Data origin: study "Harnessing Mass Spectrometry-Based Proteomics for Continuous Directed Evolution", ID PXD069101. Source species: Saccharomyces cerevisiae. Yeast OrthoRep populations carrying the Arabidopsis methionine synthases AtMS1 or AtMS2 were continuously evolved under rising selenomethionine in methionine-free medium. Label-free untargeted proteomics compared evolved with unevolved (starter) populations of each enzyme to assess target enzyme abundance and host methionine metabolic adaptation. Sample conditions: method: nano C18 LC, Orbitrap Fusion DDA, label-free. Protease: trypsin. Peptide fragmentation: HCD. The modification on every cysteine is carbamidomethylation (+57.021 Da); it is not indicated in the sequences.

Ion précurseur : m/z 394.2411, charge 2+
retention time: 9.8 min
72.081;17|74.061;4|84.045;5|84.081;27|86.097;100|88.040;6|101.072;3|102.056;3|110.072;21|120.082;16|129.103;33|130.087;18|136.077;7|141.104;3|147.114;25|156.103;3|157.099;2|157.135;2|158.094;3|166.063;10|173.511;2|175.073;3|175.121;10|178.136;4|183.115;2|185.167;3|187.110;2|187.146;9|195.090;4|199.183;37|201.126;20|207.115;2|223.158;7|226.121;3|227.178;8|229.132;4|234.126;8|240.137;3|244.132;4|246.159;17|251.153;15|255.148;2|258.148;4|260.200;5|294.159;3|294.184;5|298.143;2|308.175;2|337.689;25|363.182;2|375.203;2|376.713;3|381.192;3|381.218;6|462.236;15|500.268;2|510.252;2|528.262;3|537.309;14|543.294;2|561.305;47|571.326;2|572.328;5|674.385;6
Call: LIVSEAR
Estimated confidence: 99%
Mods: none; Molecular formula: C34H62N10O11; Bonds covered: 6 of 6; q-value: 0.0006; Neutral mass: 786.468 Da
Interpreted peaks: 72.081 Imm-V | 84.045 Imm-E-H2O | 86.097 Imm-L/I | 102.056 Imm-E | 158.094 y1-NH3 | 175.121 y1 | 187.110 int(VS) | 199.183 a2 | 227.178 b2 | 229.132 y2-NH3 | 246.159 y2 | 375.203 y3 | 462.236 y4 | 543.294 y5-H2O | 561.305 y5 | 674.385 y6